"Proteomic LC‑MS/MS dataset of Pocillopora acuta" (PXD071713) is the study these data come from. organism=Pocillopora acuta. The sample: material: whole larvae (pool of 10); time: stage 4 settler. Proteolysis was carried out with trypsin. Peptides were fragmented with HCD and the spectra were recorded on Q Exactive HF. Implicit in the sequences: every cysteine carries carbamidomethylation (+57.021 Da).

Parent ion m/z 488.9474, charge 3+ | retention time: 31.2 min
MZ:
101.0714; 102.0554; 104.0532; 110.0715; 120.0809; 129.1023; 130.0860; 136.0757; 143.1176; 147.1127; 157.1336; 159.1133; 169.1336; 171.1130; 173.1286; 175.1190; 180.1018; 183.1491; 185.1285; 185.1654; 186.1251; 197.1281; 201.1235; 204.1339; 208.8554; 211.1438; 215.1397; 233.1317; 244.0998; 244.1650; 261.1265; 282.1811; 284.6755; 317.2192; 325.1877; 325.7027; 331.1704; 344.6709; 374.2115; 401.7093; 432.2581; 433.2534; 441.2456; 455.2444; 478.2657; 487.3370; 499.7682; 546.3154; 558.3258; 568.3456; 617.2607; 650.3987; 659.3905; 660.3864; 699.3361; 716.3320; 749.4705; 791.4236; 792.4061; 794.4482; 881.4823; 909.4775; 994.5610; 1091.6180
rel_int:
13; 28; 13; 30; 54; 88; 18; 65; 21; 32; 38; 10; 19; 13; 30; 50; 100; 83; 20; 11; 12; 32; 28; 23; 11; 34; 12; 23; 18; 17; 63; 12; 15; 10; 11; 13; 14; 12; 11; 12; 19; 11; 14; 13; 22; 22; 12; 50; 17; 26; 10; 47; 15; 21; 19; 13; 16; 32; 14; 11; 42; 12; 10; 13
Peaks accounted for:
104.0532 imm(M)
110.0715 imm(H)
129.1023 y1-H2O
130.0860 y1-NH3
147.1127 y1
159.1133 y3²⁺
186.1251 y2-H2O
197.1281 b2-CH4SO
204.1339 y2
233.1317 a2
261.1265 b2
317.2192 y3
374.2115 b3
441.2456 y9²⁺
546.3154 y11²⁺
794.4482 y8
881.4823 y9
994.5610 y10
1091.6180 y11
Candidate: LM[+15.9949]IPISGPHSVIGK
Match confidence: secure, 99%
Runners-up: n/a
Elemental formula: C66H113N17O18S | Calculated mass: 1463.8170 Da | Precursor error: +2.3 ppm | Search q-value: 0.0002 | Measured neutral mass: 1463.820 Da